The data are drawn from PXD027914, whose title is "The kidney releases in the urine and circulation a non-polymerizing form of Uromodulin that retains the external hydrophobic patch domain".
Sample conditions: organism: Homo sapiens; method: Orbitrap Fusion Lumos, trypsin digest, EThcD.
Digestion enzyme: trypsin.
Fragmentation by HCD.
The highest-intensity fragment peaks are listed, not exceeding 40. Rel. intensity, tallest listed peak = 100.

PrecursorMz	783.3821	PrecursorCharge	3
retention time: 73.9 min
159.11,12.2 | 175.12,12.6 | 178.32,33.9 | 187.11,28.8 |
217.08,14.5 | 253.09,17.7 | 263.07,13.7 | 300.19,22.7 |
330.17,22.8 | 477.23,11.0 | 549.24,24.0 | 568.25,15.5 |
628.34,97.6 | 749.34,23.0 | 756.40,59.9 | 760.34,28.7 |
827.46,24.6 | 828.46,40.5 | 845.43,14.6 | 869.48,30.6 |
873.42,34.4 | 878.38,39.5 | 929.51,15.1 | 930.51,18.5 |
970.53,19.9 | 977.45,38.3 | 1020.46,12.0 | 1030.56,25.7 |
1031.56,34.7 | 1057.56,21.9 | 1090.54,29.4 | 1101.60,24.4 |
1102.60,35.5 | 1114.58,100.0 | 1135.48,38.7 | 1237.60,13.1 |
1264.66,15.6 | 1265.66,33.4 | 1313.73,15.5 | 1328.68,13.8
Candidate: YRDNPNIM(ox)DVGSTIQPNLER [0.99]
Mods: oxidation on M8; Error: +0.8 ppm; Share of listed intensity explained: 48%; Residues whose order the peaks leave open: Y1-N4, P5-N6, P16-E19
Ion assignments: y1 = 175.12; M(ox)D internal = 263.07; b4 = 549.24; b9++ = 568.25; y5 = 628.34; y6 = 756.40; b6 = 760.34; a7 = 845.43; y7 = 869.48; b7 = 873.42; y8 = 970.53; b8 = 1020.46; y9 = 1057.56; y10 = 1114.58; b9 = 1135.48; y12 = 1328.68